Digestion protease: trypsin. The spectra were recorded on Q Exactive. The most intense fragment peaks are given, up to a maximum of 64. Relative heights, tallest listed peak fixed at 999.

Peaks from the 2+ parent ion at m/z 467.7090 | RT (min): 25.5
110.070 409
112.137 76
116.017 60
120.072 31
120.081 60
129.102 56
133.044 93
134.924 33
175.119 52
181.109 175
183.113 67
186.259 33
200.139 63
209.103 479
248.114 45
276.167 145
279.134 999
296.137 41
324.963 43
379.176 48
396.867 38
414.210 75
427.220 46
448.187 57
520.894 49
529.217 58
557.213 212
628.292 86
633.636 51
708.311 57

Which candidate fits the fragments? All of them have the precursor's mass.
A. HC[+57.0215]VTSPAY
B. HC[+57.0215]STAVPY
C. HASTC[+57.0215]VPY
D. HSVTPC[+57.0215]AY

C
b and y ions with a match: 0 for A, 2 for B, 4 for C and 0 for D.

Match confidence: 90%
Marked peaks: y2 at 279.134 | b2 at 209.103 | imm H at 110.070 | b5 at 557.213 | a2 at 181.109 | imm C(cam) at 133.044 | a5 at 529.217 | internal-STC[+57.0215]V at 448.187 | y6-H2O at 708.311 | b4-H2O at 379.176 | b3 at 296.137